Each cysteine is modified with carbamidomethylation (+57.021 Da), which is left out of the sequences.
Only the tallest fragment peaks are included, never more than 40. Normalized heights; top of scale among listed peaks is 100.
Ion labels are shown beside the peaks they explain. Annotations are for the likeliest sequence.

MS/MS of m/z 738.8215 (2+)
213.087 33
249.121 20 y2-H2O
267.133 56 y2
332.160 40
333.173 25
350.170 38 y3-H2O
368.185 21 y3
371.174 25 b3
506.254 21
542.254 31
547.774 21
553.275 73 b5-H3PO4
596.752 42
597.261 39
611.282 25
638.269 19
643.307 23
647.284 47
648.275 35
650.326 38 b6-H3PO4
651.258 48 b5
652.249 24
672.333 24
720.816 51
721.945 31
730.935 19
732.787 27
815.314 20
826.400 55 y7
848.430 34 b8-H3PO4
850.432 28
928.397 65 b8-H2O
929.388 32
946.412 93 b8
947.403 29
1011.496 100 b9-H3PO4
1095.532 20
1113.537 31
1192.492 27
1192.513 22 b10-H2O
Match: LPCLS(ph)PPTYTTF
Probability correct: 99%
PTMs: phosphorylation on S5
Theoretical neutral mass: 1475.6408 Da
Mass error: -8.3 ppm
Matched intensity: 47%
Bonds covered: 5 of 11
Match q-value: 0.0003
Species: Homo sapiens
Neutral mass: 1475.628 Da
Residues whose order the peaks leave open: L1-C3, L4-S5, P6-T8, T11-F12

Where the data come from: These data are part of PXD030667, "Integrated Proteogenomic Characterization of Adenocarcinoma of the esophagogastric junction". Derived from Homo sapiens. Proteogenomic study of adenocarcinoma of the esophagogastric junction (AEG), profiling the proteome and phosphoproteome of tumor tissues and paired normal adjacent tissues from 103 untreated patients. Tumor versus normal differences and proteomic subtypes of tumors were examined. Digest: trypsin. MS used: autoflex.